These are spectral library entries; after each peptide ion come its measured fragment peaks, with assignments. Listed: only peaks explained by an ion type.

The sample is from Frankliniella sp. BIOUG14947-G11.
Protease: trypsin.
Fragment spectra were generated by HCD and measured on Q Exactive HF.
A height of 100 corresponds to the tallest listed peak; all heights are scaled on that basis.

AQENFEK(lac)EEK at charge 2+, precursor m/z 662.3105
120.081 8 F immonium
129.102 18 y1-H2O
130.086 10 y1-NH3
147.113 32 y1
172.108 9 a2
183.076 47 b2-NH3
200.103 82 b2
258.145 10 y2-H2O
276.155 15 y2
329.146 10 b3
387.186 8 y3-H2O
405.197 12 y3
605.313 22 y4
617.783 19 y9-H2O 2+
716.345 6 y5-H2O
734.356 29 y5
881.424 25 y6
995.464 47 y7
1106.492 12 y8-H2O
1124.508 100 y8
1235.537 15 y9-NH3
Assignment confidence: 90%

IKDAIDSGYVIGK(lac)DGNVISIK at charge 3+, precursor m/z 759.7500
129.102 28 y1-H2O
130.086 9 y1-NH3
136.076 30 Y immonium
147.113 22 y1
258.145 7 int(GK(lac))
260.197 8 y2
308.124 11 int(SGY)
347.229 44 y3
371.230 8 int(IGK(lac))
460.314 14 y4
523.298 10 y9 2+
551.810 7 y10 2+
730.444 33 y7
800.413 18 b8
845.472 69 y8
963.477 49 b9
1045.580 21 y9
1062.543 67 b10
1102.608 100 y10
1175.631 10 b11
1215.692 42 y11
Assignment confidence: 90%